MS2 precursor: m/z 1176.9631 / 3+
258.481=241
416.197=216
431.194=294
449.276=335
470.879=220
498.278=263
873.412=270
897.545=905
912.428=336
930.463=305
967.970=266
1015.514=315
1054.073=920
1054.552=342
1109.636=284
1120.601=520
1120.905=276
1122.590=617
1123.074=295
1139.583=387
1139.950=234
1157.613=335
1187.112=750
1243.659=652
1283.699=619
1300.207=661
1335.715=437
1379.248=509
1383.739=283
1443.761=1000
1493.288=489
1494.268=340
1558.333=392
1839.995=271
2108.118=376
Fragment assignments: 431.194 internal-GPFE; 449.276 y8++; 498.278 y9-NH3++; 897.545 y8; 912.428 b9-H2O; 930.463 b9; 1015.514 b20-H2O++; 1054.073 y21++; 1109.636 y10; 1122.590 y22++; 1187.112 y23++; 1243.659 y24++; 1283.699 y12; 1300.207 y25++; 1335.715 y26++; 1379.248 y27++; 1443.761 y28++; 1493.288 y29++; 1839.995 y18
Ranking:
#1 IGPFEVESALIEHPAVAESAVVSSPDPIRGEVVK - 0.90
Modifications: none
Chemical formula: C158H254N40O51
Calculated mass: 3527.8512 Da
Explained intensity: 67%
Taxon: Bos taurus
Order not shown by the fragments: I1-E5, P14-V16, A17-V22, P25-D26, P27-K34

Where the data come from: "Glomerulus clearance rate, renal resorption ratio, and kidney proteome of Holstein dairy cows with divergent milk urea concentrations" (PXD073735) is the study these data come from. The sample was prepared from Bos taurus. Conditions of this sample: strain: German Holstein; material: kidney cortex and medulla; medium: total mixed ration, 15% crude protein. The protein sample was treated with trypsin for digestion. The instrument in this experiment was Q Exactive HF.